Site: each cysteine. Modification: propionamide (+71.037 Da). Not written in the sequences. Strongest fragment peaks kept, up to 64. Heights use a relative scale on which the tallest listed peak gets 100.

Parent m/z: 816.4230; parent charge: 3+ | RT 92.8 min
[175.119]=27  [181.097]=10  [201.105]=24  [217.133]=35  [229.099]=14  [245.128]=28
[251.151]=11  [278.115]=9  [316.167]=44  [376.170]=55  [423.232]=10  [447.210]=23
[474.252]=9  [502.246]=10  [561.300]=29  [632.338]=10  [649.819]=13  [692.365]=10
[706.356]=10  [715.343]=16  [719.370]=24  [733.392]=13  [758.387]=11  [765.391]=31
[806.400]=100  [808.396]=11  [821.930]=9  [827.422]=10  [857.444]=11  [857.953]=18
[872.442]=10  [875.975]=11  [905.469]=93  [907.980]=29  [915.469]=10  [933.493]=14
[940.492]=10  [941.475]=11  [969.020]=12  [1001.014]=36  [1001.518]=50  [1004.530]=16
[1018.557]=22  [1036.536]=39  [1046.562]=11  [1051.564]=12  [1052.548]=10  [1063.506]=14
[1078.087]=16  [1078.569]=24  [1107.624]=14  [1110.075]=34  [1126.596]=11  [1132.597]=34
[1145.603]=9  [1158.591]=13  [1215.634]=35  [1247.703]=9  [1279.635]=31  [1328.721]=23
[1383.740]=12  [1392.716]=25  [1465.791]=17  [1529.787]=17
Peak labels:
* 806.400 = y8
* 905.469 = y9
* 376.170 = b3
* 1001.518 = y10-NH3
* 316.167 = internal PFA
* 1036.536 = y19++
* 1001.014 = y18++
* 217.133 = internal PF-CO
* 1215.634 = y12-CH4SO
* 1132.597 = y11
* 1110.075 = y20++
* 765.391 = y14++
* 1279.635 = y12
* 907.980 = y17++
* 561.300 = y5
* 245.128 = internal PF
* 175.119 = y1
* 1392.716 = y13
* 719.370 = y7
* 201.105 = a2
* 447.210 = b4
* 1328.721 = y13-CH4SO
* 1018.557 = y10
* 857.953 = y16++ isotope
* 1529.787 = y14
* 1004.530 = y19-CH4SO++
* 715.343 = b12++
* 229.099 = b2
* 733.392 = y14-CH4SO++
* 1158.591 = y21++
* 969.020 = y18-CH4SO++
* 875.975 = y17-CH4SO++
* 1126.596 = y21-CH4SO++
* 857.444 = y16++
* 251.151 = internal IH
* 632.338 = y6
* 502.246 = internal PFAW
* 821.930 = y15++
Peptide call: MPFAWTAIHLM[Oxidation]NIVSSAGSLER (confidence 90%)
Mods: oxidation on M11 | Precursor error: +13.7 ppm | Matched intensity: 78% | Bond coverage: 18 of 21 | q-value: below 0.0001 | Protein: Dedicator of cytokinesis protein 7 (DOCK7, Q96N67) | Position in protein: 396-417 | Organism: Homo sapiens | Observed mass: 2446.247 Da | Order not shown by the fragments: G18-E21

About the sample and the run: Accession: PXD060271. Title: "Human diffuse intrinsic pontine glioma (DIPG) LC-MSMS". The biological material was derived from Homo sapiens. The digestion used trypsin. Acquired on Q Exactive HF with HCD.